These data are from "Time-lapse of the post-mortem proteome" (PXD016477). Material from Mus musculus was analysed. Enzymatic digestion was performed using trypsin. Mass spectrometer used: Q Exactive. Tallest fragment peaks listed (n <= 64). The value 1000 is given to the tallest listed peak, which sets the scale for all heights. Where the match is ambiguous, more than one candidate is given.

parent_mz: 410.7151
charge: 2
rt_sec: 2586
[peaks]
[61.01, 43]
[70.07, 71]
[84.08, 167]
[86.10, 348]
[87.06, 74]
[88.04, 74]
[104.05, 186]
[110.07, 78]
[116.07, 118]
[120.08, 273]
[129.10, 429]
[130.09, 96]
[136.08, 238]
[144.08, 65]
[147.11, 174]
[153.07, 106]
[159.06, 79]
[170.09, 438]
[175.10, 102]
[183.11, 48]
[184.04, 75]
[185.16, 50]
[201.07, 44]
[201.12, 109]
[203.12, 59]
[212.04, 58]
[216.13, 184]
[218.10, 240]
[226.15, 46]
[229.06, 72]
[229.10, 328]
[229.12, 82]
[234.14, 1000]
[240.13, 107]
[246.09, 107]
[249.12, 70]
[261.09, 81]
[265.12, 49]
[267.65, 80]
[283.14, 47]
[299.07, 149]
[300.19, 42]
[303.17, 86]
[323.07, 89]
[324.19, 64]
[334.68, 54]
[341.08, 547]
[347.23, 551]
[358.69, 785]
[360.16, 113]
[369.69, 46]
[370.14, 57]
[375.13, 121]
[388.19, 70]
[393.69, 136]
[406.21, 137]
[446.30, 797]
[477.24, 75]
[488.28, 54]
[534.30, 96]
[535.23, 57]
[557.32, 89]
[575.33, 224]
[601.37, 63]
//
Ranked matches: {"NMEVISK": "near certain"}
PTMs: none; Formula: C34H61N9O12S; Explained intensity: 49%; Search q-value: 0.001; Protein match: Myosin-1 (Myh1, Q5SX40); Protein's organism: Mus musculus
Peak identities:
y(2) 234.14
y(4) 446.30
y(3) 347.23
y(1)-H2O 129.10
imm L/I 86.10
a(2) 218.10
y(5) 575.33
imm M 104.05
y(2)-H2O 216.13
y(1) 147.11
b(3) 375.13
MEV internal 360.16
IS internal 201.12
b(2) 246.09
y(1)-NH3 130.09
y(5)-H2O 557.32
EV internal 229.12
ME internal 261.09
a(1) 87.06
b(2)-NH3 229.06
IS-H2O internal 183.11
VIS internal 300.19